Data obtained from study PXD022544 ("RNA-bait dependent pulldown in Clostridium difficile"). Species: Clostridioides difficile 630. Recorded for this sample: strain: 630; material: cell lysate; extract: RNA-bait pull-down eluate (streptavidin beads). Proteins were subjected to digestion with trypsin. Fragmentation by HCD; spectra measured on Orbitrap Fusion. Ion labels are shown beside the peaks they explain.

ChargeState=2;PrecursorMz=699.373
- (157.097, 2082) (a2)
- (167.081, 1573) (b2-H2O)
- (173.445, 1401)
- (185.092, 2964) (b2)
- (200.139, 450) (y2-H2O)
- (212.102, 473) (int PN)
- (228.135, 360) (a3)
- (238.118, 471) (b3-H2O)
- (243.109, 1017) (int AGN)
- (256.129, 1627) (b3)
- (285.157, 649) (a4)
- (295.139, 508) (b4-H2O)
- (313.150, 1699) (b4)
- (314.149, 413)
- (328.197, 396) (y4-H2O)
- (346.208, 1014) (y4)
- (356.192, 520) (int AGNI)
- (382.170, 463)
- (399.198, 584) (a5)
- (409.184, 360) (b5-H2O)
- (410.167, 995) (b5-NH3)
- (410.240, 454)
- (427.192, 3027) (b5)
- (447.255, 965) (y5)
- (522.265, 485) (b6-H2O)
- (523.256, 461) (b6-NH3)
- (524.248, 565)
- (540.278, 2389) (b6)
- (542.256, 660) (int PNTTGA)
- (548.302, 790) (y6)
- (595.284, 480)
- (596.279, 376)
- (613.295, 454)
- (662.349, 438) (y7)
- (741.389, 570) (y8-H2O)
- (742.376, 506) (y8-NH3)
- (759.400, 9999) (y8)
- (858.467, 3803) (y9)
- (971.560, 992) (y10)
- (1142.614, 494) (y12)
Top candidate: (+42.01)-AAAGNIVPNTTGAAK
Chance of being right: 0.60
Could also be: none found
Neutral mass: 1396.731 Da